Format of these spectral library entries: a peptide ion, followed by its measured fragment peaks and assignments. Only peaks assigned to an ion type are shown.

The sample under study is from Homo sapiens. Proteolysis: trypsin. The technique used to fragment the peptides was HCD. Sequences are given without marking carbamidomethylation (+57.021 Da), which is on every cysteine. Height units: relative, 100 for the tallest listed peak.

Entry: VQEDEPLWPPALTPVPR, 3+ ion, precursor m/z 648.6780
101.0711	5	imm(Q)
159.0913	52	imm(W)
175.1185	11	y1
228.1345	8	b2
266.1488	4	int PPA
272.1714	3	y2
397.2213	10	int PLW
425.7580	12	y8^2+
468.2910	18	y4
474.2860	100	y9^2+
569.3364	7	y5
682.4208	4	y6
753.4572	10	y7
850.5120	40	y8
947.5693	27	y9
997.4537	8	b8
Confidence in the match: 99%

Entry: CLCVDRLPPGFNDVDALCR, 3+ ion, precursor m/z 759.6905
120.0806	34	imm(F)
133.0427	23	a1
158.0920	12	y1-NH3
175.1183	15	y1
246.1263	100	a2
252.1331	5	int PPG
274.1210	27	b2
335.1484	6	y2
402.6769	12	b6^2+
434.1510	18	b3
448.2331	6	y3
459.2190	7	b7^2+
507.7438	5	b8^2+
519.2695	33	y4
628.2697	8	int PPGFND
632.2912	6	y11^2+
634.2953	35	y5
680.8174	46	y12^2+
733.3646	18	y6
804.3461	16	b6
815.4077	9	y14^2+
848.3911	14	y7
872.9230	13	y15^2+
889.4323	12	a7
917.4295	33	b7
922.4540	16	y16^2+
962.4267	14	y8
993.9579	7	y17-NH3^2+
1002.4720	53	y17^2+
1166.5232	7	y10
1168.5546	6	b10
1263.5778	16	y11
Confidence in the match: 99%